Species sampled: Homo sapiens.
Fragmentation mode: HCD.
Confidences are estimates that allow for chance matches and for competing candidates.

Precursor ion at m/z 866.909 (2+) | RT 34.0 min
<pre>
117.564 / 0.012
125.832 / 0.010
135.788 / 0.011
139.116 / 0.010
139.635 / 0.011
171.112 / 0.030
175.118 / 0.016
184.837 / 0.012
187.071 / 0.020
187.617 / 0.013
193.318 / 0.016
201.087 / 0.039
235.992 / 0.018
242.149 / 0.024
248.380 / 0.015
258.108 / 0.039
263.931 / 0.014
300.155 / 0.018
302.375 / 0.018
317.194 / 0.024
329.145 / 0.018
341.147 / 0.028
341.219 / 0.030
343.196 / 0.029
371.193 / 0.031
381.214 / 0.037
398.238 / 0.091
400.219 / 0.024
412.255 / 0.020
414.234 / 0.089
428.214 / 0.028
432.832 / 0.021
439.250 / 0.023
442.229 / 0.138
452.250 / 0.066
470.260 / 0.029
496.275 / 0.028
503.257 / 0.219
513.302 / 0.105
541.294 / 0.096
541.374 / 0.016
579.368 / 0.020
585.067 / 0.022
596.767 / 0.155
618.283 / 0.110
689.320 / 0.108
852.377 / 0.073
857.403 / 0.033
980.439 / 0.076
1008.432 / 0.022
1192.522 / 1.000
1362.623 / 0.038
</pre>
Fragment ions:
175.118	y1
317.194	y3
503.257	y5
618.283	y6
689.320	y7
852.377	y8
980.439	y9
1192.522	y11
596.767	y11^2+
1362.623	y13
171.112	b2
242.149	b3
371.193	b4
428.214	b5
541.294	b6
343.196	a4
400.219	a5
513.302	a6
187.071	internal-EG
201.087	internal-AE
258.108	internal-AEG
300.155	internal-EGL
329.145	internal-AAEG
341.147	internal-PDQ
Peptide candidates:
- VAAEGLPDQYADGEAAR 99%
Mods: none
Calculated monoisotopic mass: 1731.8064 Da
Bonds covered: 12 of 16
Protein match: Glycine N-methyltransferase (GNMT, Q14749)
Residues: 13-29
Protein's organism: Homo sapiens
Measured neutral mass: 1731.803 Da
Residues whose order the peaks leave open: V1-A2, P7-D8, G13-E14